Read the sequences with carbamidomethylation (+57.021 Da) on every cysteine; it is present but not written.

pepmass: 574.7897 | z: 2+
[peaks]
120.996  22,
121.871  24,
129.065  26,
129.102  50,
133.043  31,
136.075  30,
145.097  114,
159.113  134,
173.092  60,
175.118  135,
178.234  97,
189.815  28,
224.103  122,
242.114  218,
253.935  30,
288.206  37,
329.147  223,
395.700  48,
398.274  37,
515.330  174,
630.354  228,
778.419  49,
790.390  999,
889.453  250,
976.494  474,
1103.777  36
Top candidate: ATSVCDVQLR (confident, 99%)
Monoisotopic mass: 1147.5656 Da | Explained intensity: 75% | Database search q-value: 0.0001 | Protein match: Titin-like (LOC113501661, A0A7E5WD45) | Protein's organism: Trichoplusia ni | Neutral mass: 1147.565 Da
Explained peaks:
175.118,y1
288.206,y2
515.330,y4
630.354,y5
790.390,y6
395.700,y6 2+
889.453,y7
976.494,y8
173.092,b2
242.114,b3-H2O
145.097,a2
133.043,Imm-C(cam)

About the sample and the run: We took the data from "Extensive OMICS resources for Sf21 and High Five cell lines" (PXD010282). Organisms in this study: Spodoptera frugiperda and Trichoplusia ni. Conditions of this sample: strain: High Five; material: cells; extract: tryptic peptides, high pH reversed-phase prefractionated; method: MaxQuant Andromeda peak list, HCD FTMS. For digestion, trypsin was used. These are deconvoluted peaks, so an ion of higher charge, the precursor included, can appear at its 1+ m/z.